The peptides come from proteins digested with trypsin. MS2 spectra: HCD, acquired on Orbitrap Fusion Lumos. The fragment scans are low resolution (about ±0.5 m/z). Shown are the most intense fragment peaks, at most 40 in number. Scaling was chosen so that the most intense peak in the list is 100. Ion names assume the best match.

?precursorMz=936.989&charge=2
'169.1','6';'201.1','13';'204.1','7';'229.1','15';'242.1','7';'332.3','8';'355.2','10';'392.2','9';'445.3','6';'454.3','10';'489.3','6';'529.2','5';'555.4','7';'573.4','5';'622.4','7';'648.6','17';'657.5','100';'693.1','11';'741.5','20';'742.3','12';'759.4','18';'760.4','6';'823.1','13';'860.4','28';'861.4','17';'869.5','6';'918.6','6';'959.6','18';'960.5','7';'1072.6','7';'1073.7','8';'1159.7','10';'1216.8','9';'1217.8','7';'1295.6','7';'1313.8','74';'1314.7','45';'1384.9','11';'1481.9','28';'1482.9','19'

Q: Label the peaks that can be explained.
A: 657.5 y13(2+) | 1313.8 y13 | 1314.7 y13 13C | 1481.9 y15 | 860.4 y8 | 741.5 y7-18 or y15(2+) | 1482.9 y15 13C | 759.4 y7 | 959.6 y9 | 648.6 y13-18(2+) | 861.4 y8 13C | 229.1 b2 | 823.1 y16(2+) | 201.1 a2 | 693.1 y14(2+) | 1384.9 y14 | 1159.7 y11 | 392.2 b3 | 1216.8 y12 | 332.3 y3 | 204.1 y2 | 1295.6 y13-18 | 1217.8 y12 13C | 1072.6 y10 | 960.5 y9 13C | 555.4 y5-18 | 445.3 y4 | 489.3 b4 | 760.4 y7 13C | 573.4 y5

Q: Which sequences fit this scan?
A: DLYPAPGSLVTGEQLQGK
Match confidence: 99%

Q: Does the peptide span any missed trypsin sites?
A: None present.

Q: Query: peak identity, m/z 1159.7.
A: Peak at m/z 1159.7, assigned y11: the last 11 residues (SLVTGEQLQGK), charge 1+.